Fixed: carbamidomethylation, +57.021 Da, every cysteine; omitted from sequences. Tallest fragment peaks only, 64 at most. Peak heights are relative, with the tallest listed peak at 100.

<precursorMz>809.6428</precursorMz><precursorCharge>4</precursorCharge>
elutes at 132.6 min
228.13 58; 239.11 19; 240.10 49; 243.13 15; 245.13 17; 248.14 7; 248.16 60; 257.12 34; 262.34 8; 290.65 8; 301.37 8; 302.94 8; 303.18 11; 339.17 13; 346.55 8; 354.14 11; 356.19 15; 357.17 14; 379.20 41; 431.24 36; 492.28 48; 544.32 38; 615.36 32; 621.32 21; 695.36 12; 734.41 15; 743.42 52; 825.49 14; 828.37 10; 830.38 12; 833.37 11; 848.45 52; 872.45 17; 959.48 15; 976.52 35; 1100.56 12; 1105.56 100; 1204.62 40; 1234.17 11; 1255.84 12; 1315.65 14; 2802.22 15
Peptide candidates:
  MIKEESDYHDLESVVQQVEQNLELMTK: 90%
Theoretical neutral mass: 3234.5424 Da; Precursor mass error: -0.1 ppm; Explained intensity: 60%; Bonds covered: 11 of 26; Source protein: Endosome-associated-trafficking regulator 1 (ENTR1, Q96C92); Residues: 310-336; Protein's organism: Homo sapiens; Neutral mass: 3234.542 Da
Peak labels:
248.16 → y(2)
379.20 → y(3)
492.28 → y(4)
621.32 → y(5)
734.41 → y(6)
848.45 → y(7)
976.52 → y(8)
1105.56 → y(9)
1204.62 → y(10)
245.13 → b(2)
833.37 → b(7)
959.48 → y(8)-NH3
1315.65 → y(11)-NH3
228.13 → int(VQ)
243.13 → int(LE)
257.12 → int(QQ)
339.17 → int(QVE-H2O)
356.19 → int(VQQ)
357.17 → int(QVE)

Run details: The sample was prepared from Homo sapiens. The digest was prepared with trypsin. Fragmentation method: HCD.